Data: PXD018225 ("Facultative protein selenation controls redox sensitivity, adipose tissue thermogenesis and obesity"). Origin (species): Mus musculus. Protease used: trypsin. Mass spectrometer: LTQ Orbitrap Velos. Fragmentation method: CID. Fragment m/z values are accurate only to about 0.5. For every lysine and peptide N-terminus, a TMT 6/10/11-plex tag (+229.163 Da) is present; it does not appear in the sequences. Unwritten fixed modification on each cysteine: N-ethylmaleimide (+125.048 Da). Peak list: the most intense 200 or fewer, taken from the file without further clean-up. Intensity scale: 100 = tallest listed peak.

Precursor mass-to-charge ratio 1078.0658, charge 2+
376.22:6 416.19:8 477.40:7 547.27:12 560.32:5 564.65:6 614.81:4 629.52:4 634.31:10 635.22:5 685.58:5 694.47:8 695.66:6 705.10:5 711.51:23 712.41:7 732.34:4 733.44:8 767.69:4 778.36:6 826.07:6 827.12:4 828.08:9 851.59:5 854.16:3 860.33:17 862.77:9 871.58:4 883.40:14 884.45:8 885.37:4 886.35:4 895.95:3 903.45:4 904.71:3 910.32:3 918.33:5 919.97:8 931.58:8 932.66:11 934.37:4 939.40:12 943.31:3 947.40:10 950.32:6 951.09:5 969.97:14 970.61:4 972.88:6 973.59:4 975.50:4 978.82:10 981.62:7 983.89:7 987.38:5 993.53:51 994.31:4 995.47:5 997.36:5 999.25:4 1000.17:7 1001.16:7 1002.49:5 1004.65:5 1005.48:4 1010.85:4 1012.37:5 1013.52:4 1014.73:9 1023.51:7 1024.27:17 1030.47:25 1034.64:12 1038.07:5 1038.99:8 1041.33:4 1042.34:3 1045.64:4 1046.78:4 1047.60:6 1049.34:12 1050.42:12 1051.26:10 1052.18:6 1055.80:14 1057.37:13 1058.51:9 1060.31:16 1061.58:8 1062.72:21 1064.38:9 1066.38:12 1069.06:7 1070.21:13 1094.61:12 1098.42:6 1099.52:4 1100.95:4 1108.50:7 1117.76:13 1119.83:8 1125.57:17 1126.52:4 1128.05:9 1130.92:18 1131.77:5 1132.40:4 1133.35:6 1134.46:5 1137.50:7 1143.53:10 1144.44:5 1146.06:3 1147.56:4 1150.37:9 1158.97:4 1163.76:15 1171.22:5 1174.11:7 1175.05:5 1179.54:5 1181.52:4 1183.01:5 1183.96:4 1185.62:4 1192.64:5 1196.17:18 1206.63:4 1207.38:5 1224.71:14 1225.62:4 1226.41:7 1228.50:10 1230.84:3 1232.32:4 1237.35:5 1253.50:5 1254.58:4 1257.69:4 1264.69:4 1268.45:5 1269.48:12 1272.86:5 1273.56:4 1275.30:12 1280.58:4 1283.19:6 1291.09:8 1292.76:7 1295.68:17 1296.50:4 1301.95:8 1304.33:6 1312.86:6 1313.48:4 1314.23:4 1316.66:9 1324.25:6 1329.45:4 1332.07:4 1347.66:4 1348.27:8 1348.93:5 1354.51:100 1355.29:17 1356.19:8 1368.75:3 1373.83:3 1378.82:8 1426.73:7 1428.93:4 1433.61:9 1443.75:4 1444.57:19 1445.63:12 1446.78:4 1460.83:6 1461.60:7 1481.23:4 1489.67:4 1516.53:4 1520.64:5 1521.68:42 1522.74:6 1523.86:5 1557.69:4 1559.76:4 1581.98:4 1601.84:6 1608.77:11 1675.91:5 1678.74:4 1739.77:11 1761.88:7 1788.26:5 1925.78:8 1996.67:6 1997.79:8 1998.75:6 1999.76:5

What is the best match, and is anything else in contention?
1. WMSPEAVLEGDFSTK	99%

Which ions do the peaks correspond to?
376.22 = y1+ | 477.40 = y2+ | 711.51 = y4+ | 883.40 = y6+ | 1125.57 = y8+ | 1224.71 = y9+ | 1295.68 = y10+ | 1521.68 = y12+ | 1608.77 = y13+ | 1739.77 = y14+ | 416.19 = b1+ | 547.27 = b2+ | 634.31 = b3+ | 860.33 = b5+ | 1030.47 = b7+ | 1143.53 = b8+ | 1444.57 = b11+ | 1678.74 = b13+ | 995.47 = y7-NH3+ | 1108.50 = y8-NH3+ | 1206.63 = y9-H2O+ | 1426.73 = b11-H2O+ | 1761.88 = b14-H2O+ | 903.45 = a6+ | 635.22 = b3+ isotope | 712.41 = y4+ isotope | 884.45 = y6+ isotope | 1126.52 = y8+ isotope | 1144.44 = b8+ isotope | 1225.62 = y9+ isotope | 1296.50 = y10+ isotope | 1445.63 = b11+ isotope | 1522.74 = y12+ isotope

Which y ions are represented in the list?
y1, y2, y4, y6, y8, y9, y10, y12, y13 and y14.

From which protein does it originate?
Inactive tyrosine-protein kinase 7 (Ptk7, Q8BKG3), residues 964 to 978.

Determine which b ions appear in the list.
b1, b2, b3, b5, b7, b8, b11 and b13.